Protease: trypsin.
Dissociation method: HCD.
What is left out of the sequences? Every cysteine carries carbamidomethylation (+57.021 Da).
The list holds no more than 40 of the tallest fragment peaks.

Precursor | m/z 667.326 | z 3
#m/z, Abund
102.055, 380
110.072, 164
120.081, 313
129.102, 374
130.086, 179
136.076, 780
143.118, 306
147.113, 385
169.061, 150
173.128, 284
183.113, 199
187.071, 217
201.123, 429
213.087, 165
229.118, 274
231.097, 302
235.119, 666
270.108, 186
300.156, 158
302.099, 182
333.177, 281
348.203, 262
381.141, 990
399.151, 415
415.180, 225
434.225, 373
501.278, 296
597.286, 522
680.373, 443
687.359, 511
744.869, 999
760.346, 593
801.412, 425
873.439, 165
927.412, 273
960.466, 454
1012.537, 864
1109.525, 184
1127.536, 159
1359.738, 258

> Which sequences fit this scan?
[Gln->pyro-Glu]-QGTEIDGRSISLYYTGEK
Chance of being right: 99%
Other candidates: -

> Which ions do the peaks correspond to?
102.055 Imm-E; 129.102 y1-H2O; 130.086 y1-NH3; 136.076 Imm-Y; 147.113 y1; 169.061 b2; 173.128 internal SI-CO; 183.113 internal SI-H2O; 187.071 internal GE; 201.123 internal SI; 213.087 internal TE-H2O; 229.118 internal ID; 231.097 internal TE; 270.108 b3; 333.177 y3; 381.141 b4-H2O; 399.151 b4; 415.180 internal EIDG; 434.225 y4; 597.286 y5; 687.359 y12++; 744.869 y13++; 760.346 y6; 801.412 y14++; 873.439 y7; 927.412 b9; 960.466 y8; 1109.525 b11-H2O; 1127.536 b11